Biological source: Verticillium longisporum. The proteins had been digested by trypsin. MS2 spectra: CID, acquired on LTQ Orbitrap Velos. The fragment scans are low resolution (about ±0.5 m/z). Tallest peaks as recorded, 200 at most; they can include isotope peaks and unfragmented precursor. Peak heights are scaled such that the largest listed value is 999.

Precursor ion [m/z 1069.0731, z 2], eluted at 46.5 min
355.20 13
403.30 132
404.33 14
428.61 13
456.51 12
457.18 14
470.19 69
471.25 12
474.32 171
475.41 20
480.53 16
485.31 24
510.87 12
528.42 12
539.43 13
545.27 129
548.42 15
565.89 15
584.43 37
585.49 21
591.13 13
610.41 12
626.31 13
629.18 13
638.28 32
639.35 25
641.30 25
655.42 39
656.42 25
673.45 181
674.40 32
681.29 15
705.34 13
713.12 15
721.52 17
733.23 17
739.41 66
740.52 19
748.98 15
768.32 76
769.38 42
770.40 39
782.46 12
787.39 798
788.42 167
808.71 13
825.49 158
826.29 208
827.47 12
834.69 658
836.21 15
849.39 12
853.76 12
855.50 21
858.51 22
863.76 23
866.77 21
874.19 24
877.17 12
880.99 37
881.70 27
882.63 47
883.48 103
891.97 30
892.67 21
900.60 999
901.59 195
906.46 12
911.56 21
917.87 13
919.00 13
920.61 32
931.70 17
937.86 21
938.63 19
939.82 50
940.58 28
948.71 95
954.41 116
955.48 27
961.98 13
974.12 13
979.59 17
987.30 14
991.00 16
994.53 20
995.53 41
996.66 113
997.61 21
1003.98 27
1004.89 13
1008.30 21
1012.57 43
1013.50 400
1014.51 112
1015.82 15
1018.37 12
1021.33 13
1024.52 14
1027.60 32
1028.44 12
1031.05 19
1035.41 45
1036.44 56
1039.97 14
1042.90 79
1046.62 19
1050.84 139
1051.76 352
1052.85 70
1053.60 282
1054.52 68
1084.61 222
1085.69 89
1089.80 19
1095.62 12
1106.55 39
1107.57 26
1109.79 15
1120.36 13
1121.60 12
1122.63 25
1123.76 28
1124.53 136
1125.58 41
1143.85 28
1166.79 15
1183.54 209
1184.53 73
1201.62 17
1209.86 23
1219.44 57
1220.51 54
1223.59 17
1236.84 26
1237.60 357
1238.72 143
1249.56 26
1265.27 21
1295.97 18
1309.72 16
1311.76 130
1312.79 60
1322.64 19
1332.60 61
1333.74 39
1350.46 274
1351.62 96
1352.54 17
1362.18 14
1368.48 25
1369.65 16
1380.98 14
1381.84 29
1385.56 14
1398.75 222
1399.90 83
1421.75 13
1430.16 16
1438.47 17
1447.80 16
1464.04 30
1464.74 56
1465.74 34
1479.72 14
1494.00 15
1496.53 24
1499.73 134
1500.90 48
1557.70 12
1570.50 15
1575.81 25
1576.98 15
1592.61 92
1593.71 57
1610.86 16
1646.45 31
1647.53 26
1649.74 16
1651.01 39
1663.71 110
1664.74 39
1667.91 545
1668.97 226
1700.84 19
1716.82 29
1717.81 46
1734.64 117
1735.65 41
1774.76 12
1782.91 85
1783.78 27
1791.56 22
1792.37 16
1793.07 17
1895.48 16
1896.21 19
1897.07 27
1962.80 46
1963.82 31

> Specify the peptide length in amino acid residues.
The peptide is 21 residues long.

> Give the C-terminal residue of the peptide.
Arginine, R.

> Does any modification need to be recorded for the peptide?
No, none.

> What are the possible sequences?
LQLDPATSQVAILNQAAGGNR 99%

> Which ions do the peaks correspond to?
403.30 = y4; 404.33 = y4 13C; 470.19 = b4; 471.25 = b4 13C; 474.32 = y5; 475.41 = y5 13C; 545.27 = y6; 638.28 = b6; 655.42 = y7-H2O; 673.45 = y7; 674.40 = y7 13C; 739.41 = b7; 740.52 = b7 13C; 787.39 = y8; 788.42 = y8 13C; 825.49 = y17-H2O^2; 826.29 = b8; 827.47 = b8 13C; 834.69 = y17^2; 883.48 = y9-NH3; 891.97 = y18^2; 900.60 = y9; 901.59 = y9 13C; 948.71 = y19^2; 954.41 = b9; 955.48 = b9 13C; 996.66 = y10-NH3; 997.61 = y10-NH3 13C; 1012.57 = y20^2; 1013.50 = y10; 1014.51 = y10 13C; 1053.60 = b10; 1054.52 = b10 13C; 1084.61 = y11; 1085.69 = y11 13C; 1106.55 = b11-H2O; 1124.53 = b11; 1125.58 = b11 13C; 1183.54 = y12; 1184.53 = y12 13C; 1237.60 = b12; 1238.72 = b12 13C; 1311.76 = y13; 1312.79 = y13 13C; 1398.75 = y14; 1399.90 = y14 13C; 1464.74 = b14; 1465.74 = b14 13C; 1499.73 = y15; 1500.90 = y15 13C; 1575.81 = b15-NH3; 1576.98 = b15-NH3 13C; 1663.71 = b16; 1664.74 = b16 13C; 1667.91 = y17; 1668.97 = y17 13C; 1716.82 = b17-H2O; 1782.91 = y18; 1783.78 = y18 13C